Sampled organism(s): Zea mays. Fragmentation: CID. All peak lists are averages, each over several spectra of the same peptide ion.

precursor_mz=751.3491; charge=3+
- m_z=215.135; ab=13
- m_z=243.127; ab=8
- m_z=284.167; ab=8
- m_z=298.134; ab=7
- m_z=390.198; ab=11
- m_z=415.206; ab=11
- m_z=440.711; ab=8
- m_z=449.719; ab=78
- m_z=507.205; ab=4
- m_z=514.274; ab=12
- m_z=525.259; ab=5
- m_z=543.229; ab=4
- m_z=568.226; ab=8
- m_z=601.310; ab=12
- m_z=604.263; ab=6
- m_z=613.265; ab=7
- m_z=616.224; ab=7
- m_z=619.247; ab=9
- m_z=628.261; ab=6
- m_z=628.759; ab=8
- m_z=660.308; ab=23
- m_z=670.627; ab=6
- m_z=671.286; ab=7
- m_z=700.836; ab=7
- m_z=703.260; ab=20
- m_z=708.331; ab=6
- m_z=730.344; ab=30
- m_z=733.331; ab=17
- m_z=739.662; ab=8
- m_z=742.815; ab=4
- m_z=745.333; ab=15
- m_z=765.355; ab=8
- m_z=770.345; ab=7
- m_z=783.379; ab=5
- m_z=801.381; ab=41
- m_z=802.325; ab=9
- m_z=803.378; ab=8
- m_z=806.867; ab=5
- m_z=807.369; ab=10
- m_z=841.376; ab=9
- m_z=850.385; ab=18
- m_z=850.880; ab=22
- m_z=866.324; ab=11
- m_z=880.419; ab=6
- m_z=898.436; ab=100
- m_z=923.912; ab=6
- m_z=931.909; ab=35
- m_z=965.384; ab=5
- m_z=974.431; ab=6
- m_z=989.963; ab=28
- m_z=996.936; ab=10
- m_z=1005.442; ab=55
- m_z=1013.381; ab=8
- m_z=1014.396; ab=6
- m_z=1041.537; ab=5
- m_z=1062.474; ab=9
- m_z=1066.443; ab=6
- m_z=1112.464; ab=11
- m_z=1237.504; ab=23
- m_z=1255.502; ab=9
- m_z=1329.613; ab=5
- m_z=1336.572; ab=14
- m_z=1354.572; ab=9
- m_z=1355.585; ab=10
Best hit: ELFYSFHTDDVPAESVMHK (99%)
PTMs: none; Formula: C102H146N24O32S; Backbone bonds with an ion: 14 of 18; Residues the ladder does not order: H7-D10, H18-K19
Fragment ions:
a(2) 215.135
b(2) 243.127
y(2) 284.167
int(PAE) 298.134
b(3) 390.198
y(3) 415.206
y(8)-H2O(2+) 440.711
y(8)(2+) 449.719
y(4) 514.274
y(5) 601.310
b(10)-H2O(2+) 619.247
b(10)(2+) 628.261
b(10)(2+) 13C 628.759
y(17)(3+) 670.627
y(18)(3+) 708.331
y(6) 730.344
y(13)(2+) 733.331
p-H2O(3+) 745.333
y(7)-H2O 783.379
y(7) 801.381
y(14)(2+) 806.867
y(15)-H2O(2+) 841.376
y(15)(2+) 850.385
y(15)(2+) 13C 850.880
y(8)-H2O 880.419
y(8) 898.436
y(16)(2+) 931.909
y(17)-NH3(2+) 996.936
y(17)(2+) 1005.442
b(10)-H2O 1237.504
b(10) 1255.502
b(11)-H2O 1336.572
b(11) 1354.572
b(11) 13C 1355.585